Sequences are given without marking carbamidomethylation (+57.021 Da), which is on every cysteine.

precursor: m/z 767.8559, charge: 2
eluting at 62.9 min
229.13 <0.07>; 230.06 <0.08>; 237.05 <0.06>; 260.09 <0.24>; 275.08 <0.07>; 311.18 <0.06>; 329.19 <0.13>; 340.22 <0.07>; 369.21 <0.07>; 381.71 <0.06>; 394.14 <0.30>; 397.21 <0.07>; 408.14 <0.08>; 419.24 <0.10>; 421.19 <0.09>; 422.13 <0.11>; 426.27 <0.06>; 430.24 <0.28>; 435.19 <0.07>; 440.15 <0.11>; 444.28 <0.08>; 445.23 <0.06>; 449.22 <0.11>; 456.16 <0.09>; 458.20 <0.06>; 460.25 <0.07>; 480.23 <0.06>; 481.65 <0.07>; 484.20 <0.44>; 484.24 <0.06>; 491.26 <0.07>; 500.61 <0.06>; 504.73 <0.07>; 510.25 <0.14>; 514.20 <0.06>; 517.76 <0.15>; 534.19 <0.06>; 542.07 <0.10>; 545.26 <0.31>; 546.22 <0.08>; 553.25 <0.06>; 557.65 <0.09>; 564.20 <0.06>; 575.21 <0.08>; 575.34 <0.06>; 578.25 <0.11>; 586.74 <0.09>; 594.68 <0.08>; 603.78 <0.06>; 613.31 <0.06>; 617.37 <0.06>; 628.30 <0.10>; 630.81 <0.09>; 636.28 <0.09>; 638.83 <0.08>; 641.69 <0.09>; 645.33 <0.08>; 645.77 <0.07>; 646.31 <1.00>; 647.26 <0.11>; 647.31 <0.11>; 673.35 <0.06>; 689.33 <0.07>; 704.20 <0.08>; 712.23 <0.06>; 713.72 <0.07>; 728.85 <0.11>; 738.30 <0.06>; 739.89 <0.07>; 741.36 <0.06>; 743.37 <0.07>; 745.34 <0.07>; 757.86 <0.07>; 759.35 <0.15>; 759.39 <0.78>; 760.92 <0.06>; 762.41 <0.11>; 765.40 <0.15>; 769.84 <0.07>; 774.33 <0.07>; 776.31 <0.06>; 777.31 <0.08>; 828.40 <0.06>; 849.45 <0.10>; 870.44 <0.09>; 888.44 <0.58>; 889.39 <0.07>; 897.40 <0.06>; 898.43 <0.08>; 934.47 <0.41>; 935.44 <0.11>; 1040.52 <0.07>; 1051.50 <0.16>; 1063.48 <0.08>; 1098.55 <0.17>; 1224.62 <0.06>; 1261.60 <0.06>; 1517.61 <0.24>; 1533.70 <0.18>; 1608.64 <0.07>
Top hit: (pyro)-QISGDYELTDTPGR
Confidence: 0.99
Calculated mass: 1533.6947 Da; Mass error: +1.6 ppm; Explained intensity: 35%; Cleavages seen: 7 of 13; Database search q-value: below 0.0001; Observed mass: 1533.697 Da
Explained peaks: y3 at 329.19, y4 at 430.24, b5 at 484.20, y5 at 545.26, y6-H2O at 628.30, y6 at 646.31, b6 at 647.26, precursor-NH3++ at 759.35, y7 at 759.39, b7 at 776.31, y8-H2O at 870.44, y8 at 888.44, b8 at 889.39, y9 at 1051.50

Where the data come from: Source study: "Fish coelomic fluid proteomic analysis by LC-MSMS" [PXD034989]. The protease here was trypsin. Run on timsTOF Pro.